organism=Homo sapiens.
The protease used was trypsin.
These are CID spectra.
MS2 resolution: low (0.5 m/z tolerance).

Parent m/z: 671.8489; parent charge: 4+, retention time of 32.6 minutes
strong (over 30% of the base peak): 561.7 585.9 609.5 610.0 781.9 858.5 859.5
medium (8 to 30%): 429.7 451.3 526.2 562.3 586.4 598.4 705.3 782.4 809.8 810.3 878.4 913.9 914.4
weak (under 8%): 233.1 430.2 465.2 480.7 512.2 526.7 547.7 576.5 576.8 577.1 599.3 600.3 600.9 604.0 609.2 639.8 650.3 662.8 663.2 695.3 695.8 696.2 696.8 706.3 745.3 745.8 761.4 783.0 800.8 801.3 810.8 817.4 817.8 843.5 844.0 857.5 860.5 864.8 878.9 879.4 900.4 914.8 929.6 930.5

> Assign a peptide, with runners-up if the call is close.
- [TMTpro]-STSSSC[Carbamidomethyl]HAPAVTQHAPYFK[TMTpro] (99%)

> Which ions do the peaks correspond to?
{"y4++": 429.7, "y1": 451.3, "b7++": 526.2, "b8++": 561.7, "b14+++": 585.9, "y2": 598.4, "y2 iso1": 599.3, "b15+++ or b9++": 610.0, "b11++": 695.3, "y3": 761.4, "y11++": 781.9, "b13++": 809.8, "y4": 858.5, "y4 iso1": 859.5, "b14++": 878.4, "b15++": 913.9, "b6": 914.4, "y5": 929.6, "y5 iso1": 930.5}

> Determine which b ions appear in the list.
b6, b7, b8, b11, b13, b14 and b15.

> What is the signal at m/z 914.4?
At m/z 914.4: b6, corresponding to the first 6 residues (STSSSC), charge 1+.

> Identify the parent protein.
Thioredoxin-dependent peroxide reductase, mitochondrial (PRDX3, P30048), residues 55 to 73.